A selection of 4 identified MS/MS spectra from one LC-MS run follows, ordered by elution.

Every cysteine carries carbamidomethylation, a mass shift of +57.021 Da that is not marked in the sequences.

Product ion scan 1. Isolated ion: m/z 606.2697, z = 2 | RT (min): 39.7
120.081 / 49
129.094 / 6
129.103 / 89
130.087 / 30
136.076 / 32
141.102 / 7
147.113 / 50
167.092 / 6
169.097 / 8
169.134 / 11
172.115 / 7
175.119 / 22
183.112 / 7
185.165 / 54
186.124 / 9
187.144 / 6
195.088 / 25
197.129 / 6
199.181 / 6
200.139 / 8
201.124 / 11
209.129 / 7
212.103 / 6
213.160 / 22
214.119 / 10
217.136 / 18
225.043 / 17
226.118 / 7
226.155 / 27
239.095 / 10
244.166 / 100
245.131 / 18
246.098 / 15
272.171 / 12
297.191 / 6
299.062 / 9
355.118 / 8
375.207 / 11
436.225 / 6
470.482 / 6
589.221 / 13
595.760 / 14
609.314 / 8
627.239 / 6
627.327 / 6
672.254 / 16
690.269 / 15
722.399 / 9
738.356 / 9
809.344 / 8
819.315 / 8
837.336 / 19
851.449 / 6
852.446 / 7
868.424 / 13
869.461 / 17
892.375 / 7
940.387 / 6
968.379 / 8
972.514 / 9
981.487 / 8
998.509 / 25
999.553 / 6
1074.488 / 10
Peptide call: HGCYATFMPK
P(correct): 99%
Lower-ranked matches: none close
Chemical formula: C54H78N14O14S2
Matched intensity: 51%
Annotated peaks:
  244.166 y2
  129.103 y1-18
  147.113 y1
  120.081 Imm-F
  136.076 Imm-Y
  130.087 y1-17
  226.155 y2-18
  195.088 b2
  837.336 b7
  672.254 b6-18
  690.269 b6
  589.221 b5
  375.207 y3
  1074.488 y9
  355.118 b3
  968.379 b8
  809.344 a7
  167.092 a2
  940.387 a8

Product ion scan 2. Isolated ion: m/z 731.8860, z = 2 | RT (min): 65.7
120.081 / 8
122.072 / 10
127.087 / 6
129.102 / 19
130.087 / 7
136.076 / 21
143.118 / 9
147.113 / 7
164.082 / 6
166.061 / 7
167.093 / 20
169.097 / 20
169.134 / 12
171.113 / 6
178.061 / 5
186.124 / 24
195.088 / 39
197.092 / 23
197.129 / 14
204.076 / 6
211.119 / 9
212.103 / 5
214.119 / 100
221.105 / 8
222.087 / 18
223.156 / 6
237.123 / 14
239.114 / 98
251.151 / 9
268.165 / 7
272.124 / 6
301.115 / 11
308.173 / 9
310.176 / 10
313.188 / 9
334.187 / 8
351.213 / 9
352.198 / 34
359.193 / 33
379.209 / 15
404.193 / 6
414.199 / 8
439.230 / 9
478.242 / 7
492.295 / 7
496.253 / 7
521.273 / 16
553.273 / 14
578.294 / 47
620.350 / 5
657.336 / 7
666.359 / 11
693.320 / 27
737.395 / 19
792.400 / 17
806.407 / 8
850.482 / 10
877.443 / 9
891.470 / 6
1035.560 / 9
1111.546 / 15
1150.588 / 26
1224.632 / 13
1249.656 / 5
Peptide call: THLSFALN(+0.98)GPNYK
P(correct): 90%
Lower-ranked matches: none close
Chemical formula: C67H99N17O20
Matched intensity: 38%
Annotated peaks:
  239.114 b2
  578.294 y5
  352.198 b3
  693.320 y6
  136.076 Imm-Y
  129.102 y1-18
  521.273 y4
  1111.546 y10
  1224.632 y11
  310.176 y2
  211.119 a2
  439.230 b4
  877.443 y8
  806.407 y7
  334.187 b3-18
  120.081 Imm-F
  221.105 b2-18
  147.113 y1
  657.336 b6
  130.087 y1-17

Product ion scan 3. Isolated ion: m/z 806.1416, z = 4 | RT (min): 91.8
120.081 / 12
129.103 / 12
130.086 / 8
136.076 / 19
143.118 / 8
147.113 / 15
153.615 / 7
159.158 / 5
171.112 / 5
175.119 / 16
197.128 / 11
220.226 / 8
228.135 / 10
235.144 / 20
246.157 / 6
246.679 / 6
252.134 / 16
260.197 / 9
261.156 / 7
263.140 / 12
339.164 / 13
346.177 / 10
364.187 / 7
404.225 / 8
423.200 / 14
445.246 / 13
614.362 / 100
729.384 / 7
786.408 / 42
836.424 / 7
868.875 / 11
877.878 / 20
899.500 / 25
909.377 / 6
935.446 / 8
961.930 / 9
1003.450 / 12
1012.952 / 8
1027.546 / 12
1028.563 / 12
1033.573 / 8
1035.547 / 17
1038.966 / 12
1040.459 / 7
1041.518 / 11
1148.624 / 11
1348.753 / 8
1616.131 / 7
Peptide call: DGIHGATFSSEELHEGSPATAVQIGDPITQR as its M+1 isotope
P(correct): 90%
Lower-ranked matches: none close
Chemical formula: C137H214N40O50
Matched intensity: 50%
Annotated peaks:
  614.362 y5
  786.408 y7
  899.500 y8
  877.878 b17(2+)
  175.119 y1
  423.200 b4
  1027.546 y9
  1038.966 b21-18(2+)
  120.081 Imm-F
  1003.450 b20-18(2+)
  868.875 b17-18(2+)
  228.135 int(VQ)
  961.930 b19(2+)
  143.118 int(GI-28)
  404.225 y3
  729.384 y6
  171.112 int(GI)

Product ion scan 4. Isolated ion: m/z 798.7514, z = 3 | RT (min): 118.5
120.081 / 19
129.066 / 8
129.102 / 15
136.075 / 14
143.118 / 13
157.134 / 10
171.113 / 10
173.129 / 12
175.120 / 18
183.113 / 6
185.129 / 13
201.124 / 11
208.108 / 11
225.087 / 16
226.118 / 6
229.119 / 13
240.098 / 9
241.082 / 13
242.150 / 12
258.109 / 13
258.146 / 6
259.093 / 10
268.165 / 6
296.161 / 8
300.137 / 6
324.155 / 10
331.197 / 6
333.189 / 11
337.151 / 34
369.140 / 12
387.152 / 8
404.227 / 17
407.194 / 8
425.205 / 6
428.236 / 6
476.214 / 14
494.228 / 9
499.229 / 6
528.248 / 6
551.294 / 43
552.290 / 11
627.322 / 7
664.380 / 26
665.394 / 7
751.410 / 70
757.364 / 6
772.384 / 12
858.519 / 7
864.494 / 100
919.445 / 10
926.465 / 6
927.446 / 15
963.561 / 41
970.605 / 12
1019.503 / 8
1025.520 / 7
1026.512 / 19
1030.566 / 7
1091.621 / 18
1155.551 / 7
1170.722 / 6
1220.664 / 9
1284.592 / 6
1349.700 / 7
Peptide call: QPQYKPMAVEEQVISLFAGTR as its M+2 isotope
P(correct): 99%
Lower-ranked matches: none close
Chemical formula: C107H170N28O32S
Matched intensity: 74%
Annotated peaks:
  864.494 y8
  751.410 y7
  551.294 y5
  963.561 y9
  337.151 b3-17
  664.380 y6
  1026.512 b9-17
  120.081 Imm-F
  1091.621 y10
  175.120 y1
  404.227 y4
  927.446 b8-17
  136.075 Imm-Y
  241.082 int(EE-18)
  258.109 int(EQ)
  229.119 int(VE)
  143.118 int(AV-28)
  173.129 int(IS-28)
  369.140 int(EEQ-18)
  208.108 b2-18
  333.189 y3
  201.124 int(IS)
  259.093 int(EE)
  171.113 int(AV)
  240.098 int(EQ-18)
  1220.664 y11
  387.152 int(EEQ)
  129.066 int(AG)
  627.322 b5-18
  1155.551 b10-17
  1025.520 b9-18
  1349.700 y12
  499.229 b4-18
  300.137 int(PMA)
  428.236 int(KPMA)
  1284.592 b11-17
  183.113 int(IS-18)
  528.248 int(PMAVE)
  226.118 b2

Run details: Digestion protease: trypsin. Mass spectrometer: Q Exactive. Fragmentation method: HCD.